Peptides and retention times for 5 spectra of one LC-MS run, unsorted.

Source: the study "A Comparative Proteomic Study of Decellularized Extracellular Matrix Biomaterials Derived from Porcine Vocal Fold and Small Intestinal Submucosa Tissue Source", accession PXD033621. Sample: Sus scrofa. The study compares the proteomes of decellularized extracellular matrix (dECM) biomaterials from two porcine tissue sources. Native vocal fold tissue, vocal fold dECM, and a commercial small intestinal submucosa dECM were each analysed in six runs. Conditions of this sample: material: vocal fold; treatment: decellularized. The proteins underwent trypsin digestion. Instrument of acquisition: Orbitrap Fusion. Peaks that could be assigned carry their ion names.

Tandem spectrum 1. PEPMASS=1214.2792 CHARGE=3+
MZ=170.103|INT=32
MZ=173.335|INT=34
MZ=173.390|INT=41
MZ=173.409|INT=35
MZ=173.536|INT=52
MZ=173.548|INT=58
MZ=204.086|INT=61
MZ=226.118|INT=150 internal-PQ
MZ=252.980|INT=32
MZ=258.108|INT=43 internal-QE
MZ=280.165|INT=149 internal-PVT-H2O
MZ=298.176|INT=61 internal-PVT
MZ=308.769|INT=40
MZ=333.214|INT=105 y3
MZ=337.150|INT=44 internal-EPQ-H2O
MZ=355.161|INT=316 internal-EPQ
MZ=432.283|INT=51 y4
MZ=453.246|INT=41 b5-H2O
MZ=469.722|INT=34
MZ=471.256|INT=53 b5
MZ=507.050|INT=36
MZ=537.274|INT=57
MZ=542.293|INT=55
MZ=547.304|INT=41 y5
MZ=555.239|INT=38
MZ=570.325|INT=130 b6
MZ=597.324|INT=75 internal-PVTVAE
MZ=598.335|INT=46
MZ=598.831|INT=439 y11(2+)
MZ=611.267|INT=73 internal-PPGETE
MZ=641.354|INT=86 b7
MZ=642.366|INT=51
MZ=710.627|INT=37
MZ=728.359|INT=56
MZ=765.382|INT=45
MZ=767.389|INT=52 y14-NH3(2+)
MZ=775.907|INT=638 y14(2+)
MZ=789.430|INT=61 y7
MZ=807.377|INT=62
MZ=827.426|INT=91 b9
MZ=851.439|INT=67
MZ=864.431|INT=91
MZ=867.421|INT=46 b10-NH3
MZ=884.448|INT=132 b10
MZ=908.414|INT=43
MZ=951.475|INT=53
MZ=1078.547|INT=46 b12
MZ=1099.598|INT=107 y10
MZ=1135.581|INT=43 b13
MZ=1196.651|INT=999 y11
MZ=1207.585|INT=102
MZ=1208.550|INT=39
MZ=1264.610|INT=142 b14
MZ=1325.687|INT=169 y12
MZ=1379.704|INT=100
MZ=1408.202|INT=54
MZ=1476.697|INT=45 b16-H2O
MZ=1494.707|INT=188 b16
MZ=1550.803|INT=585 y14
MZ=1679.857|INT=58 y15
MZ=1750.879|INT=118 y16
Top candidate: VSAVNVAGEGPPGETEPVTVAEPQEPPNVELDVSVK
Reliability: confident, 99%
Eluted at 91.2 min

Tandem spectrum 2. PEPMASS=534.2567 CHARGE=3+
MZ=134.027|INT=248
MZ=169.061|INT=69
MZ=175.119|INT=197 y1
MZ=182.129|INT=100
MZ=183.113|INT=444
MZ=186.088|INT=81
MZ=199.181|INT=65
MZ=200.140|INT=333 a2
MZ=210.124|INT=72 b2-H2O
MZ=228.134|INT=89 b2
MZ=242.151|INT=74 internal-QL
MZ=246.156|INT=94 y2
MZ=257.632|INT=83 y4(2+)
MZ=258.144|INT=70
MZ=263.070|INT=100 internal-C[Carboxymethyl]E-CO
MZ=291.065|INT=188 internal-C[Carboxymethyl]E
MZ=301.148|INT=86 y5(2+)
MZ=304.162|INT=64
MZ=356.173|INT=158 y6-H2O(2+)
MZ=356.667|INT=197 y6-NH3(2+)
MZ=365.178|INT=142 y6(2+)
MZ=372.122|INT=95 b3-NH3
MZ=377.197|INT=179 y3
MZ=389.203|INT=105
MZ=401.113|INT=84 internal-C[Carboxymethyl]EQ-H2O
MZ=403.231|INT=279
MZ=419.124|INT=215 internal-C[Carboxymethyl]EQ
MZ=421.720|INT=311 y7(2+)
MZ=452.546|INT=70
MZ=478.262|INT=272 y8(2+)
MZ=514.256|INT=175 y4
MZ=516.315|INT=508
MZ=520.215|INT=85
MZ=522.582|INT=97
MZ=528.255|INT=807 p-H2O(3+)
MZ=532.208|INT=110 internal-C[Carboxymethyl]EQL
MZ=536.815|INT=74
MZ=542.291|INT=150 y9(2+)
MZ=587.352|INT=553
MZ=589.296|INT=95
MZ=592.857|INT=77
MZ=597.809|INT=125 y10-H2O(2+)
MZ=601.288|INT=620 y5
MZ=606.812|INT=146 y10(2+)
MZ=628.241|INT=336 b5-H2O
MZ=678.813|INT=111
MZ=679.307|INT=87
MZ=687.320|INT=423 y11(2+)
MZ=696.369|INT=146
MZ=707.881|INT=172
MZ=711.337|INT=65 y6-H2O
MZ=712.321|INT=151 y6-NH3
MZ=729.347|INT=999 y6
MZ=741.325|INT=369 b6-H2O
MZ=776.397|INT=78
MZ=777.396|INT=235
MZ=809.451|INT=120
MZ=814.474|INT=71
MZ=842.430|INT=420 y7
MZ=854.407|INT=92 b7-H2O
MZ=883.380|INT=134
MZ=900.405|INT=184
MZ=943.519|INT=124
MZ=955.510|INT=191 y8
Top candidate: QVC[Carboxymethyl]EQLIQSHMAR
Reliability: confident, 99%
Likely also present: ANDDLKENIAIVER (3+, m/z 533.95): 186.088 b2; 304.162 y2; 403.231 y3; 516.315 y4; 587.352 y5; 814.474 y7; 900.405 b8; 943.519 y8
Eluted at 48.2 min

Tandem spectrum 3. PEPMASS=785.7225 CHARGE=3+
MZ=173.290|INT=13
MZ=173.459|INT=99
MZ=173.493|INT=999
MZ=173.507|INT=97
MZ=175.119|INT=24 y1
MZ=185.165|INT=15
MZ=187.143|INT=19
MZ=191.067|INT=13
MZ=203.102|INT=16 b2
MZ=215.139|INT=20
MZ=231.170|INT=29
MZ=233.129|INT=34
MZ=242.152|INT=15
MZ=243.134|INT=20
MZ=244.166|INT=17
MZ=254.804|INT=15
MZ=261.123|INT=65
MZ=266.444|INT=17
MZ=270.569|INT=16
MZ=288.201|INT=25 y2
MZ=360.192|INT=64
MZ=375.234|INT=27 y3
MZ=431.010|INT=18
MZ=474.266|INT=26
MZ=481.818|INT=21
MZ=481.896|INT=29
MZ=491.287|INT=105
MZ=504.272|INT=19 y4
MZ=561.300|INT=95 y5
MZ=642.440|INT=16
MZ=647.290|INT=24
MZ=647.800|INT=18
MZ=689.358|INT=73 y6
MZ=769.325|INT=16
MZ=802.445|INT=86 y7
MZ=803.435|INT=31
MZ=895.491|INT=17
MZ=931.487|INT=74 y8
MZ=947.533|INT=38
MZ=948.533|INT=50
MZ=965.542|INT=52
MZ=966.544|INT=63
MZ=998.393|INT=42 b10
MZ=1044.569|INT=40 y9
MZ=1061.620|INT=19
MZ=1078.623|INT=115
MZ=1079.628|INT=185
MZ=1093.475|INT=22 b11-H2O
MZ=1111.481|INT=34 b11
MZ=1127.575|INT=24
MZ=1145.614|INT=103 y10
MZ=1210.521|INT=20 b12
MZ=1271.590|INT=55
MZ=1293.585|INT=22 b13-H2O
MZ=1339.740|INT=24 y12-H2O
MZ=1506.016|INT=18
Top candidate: TTFGGSC[Carboxymethyl]SAQLVTLELQGESLR
Reliability: confident, 99%
Eluted at 106.6 min

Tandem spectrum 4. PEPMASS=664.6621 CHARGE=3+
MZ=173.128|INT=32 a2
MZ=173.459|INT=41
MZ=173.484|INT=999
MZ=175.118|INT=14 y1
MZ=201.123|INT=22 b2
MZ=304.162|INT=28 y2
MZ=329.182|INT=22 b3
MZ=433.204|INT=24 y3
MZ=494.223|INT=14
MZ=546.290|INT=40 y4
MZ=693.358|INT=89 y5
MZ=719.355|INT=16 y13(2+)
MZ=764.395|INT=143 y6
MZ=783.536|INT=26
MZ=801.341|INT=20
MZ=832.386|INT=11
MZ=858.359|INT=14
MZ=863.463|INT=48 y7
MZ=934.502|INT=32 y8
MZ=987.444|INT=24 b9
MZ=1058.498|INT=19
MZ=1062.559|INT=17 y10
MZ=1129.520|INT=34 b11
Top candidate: TVQPEPDYGAAVAFLEER
Reliability: confident, 99%
Eluted at 105.0 min

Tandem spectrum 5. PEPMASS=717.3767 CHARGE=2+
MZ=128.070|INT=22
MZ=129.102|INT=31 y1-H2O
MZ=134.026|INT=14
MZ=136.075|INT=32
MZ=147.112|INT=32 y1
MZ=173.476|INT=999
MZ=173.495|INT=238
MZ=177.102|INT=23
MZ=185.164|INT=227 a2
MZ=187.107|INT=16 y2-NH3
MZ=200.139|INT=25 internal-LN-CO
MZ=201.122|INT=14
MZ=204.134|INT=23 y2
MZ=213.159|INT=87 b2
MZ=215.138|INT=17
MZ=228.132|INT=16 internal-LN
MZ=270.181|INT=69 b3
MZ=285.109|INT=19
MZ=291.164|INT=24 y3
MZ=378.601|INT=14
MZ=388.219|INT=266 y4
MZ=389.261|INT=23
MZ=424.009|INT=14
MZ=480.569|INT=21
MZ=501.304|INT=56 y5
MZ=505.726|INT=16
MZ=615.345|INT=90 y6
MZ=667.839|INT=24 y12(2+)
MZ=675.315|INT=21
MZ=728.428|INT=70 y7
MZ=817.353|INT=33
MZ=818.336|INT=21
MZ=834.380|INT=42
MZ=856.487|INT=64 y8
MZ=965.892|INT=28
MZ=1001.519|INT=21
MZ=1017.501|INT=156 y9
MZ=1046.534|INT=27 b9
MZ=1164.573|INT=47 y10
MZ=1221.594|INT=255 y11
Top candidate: VLGFC[Carboxymethyl]QLNLPSGK
Reliability: confident, 99%
Eluted at 96.5 min